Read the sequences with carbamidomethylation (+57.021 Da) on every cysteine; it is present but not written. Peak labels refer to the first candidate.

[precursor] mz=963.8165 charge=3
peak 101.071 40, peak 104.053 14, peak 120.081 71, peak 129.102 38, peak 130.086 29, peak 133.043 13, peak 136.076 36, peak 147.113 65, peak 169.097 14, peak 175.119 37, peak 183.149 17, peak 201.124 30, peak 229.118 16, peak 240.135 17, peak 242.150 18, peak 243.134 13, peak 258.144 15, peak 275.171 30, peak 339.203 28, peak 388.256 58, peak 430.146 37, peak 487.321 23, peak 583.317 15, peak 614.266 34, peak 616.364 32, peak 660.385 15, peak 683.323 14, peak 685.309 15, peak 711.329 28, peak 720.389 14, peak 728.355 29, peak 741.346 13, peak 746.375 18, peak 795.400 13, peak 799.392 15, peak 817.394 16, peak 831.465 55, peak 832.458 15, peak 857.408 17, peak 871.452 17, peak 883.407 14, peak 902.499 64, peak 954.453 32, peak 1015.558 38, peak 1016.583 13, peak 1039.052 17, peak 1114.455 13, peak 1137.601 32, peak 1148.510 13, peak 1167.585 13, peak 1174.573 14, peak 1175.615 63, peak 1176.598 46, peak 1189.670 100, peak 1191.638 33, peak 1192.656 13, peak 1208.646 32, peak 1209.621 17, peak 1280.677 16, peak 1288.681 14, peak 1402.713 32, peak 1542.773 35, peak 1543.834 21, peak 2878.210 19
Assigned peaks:
* 147.113 = y1+ +K
* 275.171 = y2+ +Q
* 388.256 = y3+ +L
* 487.321 = y4+ +V
* 616.364 = y5+ +E
* 831.465 = y7+ +SQ
* 902.499 = y8+ +A
* 1015.558 = y9+ +L
* 1175.615 = y10+ +C
* 1288.681 = y11+ +L
* 1402.713 = y12+ +N
* 746.375 = b7+
* 817.394 = b8+ +A
* 1148.510 = b11+ +SED
* 129.102 = y1-H2O+
* 130.086 = y1-NH3+
* 258.144 = y2-NH3+
* 728.355 = b7-H2O+
* 799.392 = b8-H2O+
* 101.071 = a1+
* 339.203 = internal PLQ
* 133.043 = imm C(cam)
Candidate peptides:
- QSQTTSIASEDPLQNLCLASQEVLQK at M+1: 0.90
Chemical formula: C120H202N34O46S; Calculated monoisotopic mass: 2887.4233 Da; Share of listed intensity explained: 42%

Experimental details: The specimen is from Homo sapiens. Sample conditions: material: cell line; strain: A2780. The proteins had been digested by trypsin. The peptide ions were fragmented by HCD.